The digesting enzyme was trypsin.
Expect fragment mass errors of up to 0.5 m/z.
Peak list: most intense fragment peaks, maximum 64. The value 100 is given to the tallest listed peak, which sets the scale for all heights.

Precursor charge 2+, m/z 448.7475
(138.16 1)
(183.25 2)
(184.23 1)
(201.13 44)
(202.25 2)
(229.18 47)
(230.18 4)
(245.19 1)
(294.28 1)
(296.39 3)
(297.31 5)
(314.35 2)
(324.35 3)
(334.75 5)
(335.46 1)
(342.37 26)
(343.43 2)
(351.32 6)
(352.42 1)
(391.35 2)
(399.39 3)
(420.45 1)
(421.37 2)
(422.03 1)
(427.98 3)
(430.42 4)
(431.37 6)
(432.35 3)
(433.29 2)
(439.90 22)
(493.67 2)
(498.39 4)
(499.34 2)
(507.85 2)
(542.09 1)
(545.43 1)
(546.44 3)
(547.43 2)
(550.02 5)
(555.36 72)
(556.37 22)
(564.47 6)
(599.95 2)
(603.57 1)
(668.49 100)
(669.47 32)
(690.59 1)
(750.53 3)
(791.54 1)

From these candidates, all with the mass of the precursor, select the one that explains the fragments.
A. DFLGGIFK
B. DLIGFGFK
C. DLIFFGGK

B, namely DLIGFGFK. Ion matches (b and y): 5 for A, 13 for B and 7 for C.

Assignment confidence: confident
Fragment annotation:
mz,ion
201.13,a2
229.18,b2
294.28,y2
314.35,a3
324.35,b3-H2O
334.75,y6²⁺
342.37,b3
351.32,y3
352.42,y3 iso1
391.35,y7²⁺
399.39,b4
439.90,p-H2O²⁺
498.39,y4
499.34,y4 iso1
546.44,b5
555.36,y5
556.37,y5 iso1
668.49,y6
669.47,y6 iso1
750.53,b7